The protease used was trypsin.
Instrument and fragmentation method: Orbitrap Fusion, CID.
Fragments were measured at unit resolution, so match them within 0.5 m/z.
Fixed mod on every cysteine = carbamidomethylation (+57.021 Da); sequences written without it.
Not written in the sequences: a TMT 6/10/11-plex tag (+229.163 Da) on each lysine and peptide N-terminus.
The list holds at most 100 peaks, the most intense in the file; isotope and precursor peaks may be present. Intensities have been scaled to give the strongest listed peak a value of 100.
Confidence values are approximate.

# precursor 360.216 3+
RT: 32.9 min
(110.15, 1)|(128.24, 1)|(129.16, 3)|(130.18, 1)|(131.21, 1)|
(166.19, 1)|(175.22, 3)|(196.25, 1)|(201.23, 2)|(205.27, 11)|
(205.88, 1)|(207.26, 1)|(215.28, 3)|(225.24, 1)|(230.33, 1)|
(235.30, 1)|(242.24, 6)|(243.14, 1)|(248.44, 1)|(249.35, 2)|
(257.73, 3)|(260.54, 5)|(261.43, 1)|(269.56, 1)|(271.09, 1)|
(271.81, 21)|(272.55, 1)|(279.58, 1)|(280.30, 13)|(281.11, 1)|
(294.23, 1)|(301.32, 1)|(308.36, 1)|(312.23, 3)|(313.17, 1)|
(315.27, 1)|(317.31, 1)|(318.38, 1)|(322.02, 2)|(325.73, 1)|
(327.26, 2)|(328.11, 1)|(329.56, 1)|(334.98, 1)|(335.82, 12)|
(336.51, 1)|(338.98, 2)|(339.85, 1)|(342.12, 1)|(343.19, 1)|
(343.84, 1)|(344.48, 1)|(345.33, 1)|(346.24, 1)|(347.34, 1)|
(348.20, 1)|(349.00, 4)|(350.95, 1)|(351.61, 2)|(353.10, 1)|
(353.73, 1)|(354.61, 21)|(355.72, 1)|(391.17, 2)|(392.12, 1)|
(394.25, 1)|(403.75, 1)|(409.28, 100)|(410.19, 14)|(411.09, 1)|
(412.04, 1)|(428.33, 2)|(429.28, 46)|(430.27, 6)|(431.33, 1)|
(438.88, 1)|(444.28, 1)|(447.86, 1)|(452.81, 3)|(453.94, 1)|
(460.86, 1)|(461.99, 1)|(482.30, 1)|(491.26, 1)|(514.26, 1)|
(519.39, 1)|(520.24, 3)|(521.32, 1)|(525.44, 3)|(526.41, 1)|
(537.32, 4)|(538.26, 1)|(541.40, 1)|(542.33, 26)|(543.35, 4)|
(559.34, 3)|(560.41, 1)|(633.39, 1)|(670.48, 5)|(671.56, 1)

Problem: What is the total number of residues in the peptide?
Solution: Peptide length = 7 residues.

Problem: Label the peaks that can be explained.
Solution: y1 (175.22) | y2 (312.23) | y3 (409.28) | y3^2+ (205.27) | y4 (537.32) | b2 (429.28) | b3 (542.33) | b3^2+ (271.81) | b4 (670.48) | b4^2+ (335.82) | b6^2+ (452.81) | b3-NH3 (525.44) | precursor-H2O^3+ (354.61) | y3 13C (410.19) | b2 13C (430.27) | b3-NH3 13C (526.41) | y4 13C (538.26) | b3 13C (543.35) | b4 13C (671.56)

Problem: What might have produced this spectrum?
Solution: AQLQPHR
Estimated confidence: near certain

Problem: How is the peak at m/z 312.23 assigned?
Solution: m/z 312.23 is y2: the last 2 residues (HR), charge 1+.

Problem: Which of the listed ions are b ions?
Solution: b2, b3, b4 and b6.

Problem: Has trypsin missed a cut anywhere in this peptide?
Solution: None were missed.

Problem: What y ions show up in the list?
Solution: y1, y2, y3 and y4.